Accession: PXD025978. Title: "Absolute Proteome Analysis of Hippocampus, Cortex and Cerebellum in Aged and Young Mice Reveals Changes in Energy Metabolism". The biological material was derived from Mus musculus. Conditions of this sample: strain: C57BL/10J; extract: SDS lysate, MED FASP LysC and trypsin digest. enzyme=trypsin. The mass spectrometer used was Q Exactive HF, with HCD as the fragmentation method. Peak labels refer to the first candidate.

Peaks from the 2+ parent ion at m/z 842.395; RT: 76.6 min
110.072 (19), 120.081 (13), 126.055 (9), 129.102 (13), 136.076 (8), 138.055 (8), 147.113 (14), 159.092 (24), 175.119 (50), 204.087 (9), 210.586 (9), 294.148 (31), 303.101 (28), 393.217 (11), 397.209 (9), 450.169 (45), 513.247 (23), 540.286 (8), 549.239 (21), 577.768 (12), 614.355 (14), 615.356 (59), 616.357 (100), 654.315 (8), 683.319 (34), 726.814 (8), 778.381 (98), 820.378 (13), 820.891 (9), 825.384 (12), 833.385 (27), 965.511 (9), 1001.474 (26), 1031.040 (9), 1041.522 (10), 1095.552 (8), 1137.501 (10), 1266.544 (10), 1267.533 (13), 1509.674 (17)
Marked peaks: {"136.076": "immonium Y", "159.092": "immonium W", "175.119": "y1", "513.247": "y8++", "577.768": "y9++", "683.319": "y5", "726.814": "y11-NH3++", "833.385": "parent-H2O++", "1001.474": "b8", "1137.501": "y9-NH3", "1266.544": "y10-NH3", "1509.674": "b12"}
Top hit: LTWEEARDYCLER
How sure: highly likely, 90%
Elemental formula: C73H110N20O24S
Calculated mass: 1682.7723 Da
Matched intensity: 29%
Bond coverage: 4 of 12
Taxon: Mus musculus
Order not fixed by the main ion series: L1-E4, A6-D8, Y9-E12